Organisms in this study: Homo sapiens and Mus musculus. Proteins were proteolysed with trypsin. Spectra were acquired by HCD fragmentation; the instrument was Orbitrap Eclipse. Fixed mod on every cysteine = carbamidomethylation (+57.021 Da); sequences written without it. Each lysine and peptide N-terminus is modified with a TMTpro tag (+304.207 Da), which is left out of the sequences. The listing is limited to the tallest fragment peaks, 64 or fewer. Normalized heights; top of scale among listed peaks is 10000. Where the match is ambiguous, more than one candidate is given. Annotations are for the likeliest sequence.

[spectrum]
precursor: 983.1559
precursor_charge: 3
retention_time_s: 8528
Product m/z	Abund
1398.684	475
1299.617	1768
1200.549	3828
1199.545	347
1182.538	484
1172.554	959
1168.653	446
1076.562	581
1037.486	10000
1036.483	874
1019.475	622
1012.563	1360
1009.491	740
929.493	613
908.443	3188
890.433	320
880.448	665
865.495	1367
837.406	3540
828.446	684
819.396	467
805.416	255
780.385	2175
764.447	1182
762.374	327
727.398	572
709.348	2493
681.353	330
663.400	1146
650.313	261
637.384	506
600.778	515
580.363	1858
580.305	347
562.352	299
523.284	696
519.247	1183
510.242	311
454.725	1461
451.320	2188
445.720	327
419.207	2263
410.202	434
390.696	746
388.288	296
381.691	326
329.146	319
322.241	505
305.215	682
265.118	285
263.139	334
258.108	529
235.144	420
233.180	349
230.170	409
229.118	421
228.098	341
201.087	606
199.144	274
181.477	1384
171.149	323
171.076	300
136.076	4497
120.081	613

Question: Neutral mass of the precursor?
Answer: 2946.446 Da = 3 × (m/z − 1.00728).

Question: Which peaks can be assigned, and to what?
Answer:
451.320,y1
580.363,y2
727.398,y3
828.446,y4
929.493,y5
1076.562,y6
523.284,b1
580.305,b2
709.348,b3
780.385,b4
837.406,b5
908.443,b6
1037.486,b7
1200.549,b8
1299.617,b9
1398.684,b10
562.352,y2-H2O
663.400,y3-CH4SO
764.447,y4-CH4SO
865.495,y5-CH4SO
1012.563,y6-CH4SO
1168.653,y8-CH4SO
762.374,b4-H2O
819.396,b5-H2O
890.433,b6-H2O
1019.475,b7-H2O
1182.538,b8-H2O
681.353,a3
880.448,a6
1009.491,a7
1172.554,a8
171.149,int. VV-CO
199.144,int. VV
201.087,int. EA
229.118,int. VE
235.144,int. YV-CO
258.108,int. GEA
263.139,int. YV
329.146,int. EAGA
120.081,Imm-F
136.076,Imm-Y
305.215,whole tag

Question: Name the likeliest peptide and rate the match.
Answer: W[+31.9898]GEAGAEYVVESTGVFTTM[+15.9949]EK, 0.90

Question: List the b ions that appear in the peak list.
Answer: b1, b2, b3, b4, b5, b6, b7, b8, b9 and b10.

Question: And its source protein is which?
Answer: Glyceraldehyde-3-phosphate dehydrogenase (Gapdh, P16858, Mus musculus), residues 85 to 105 (other genes whose proteins hold it: 2).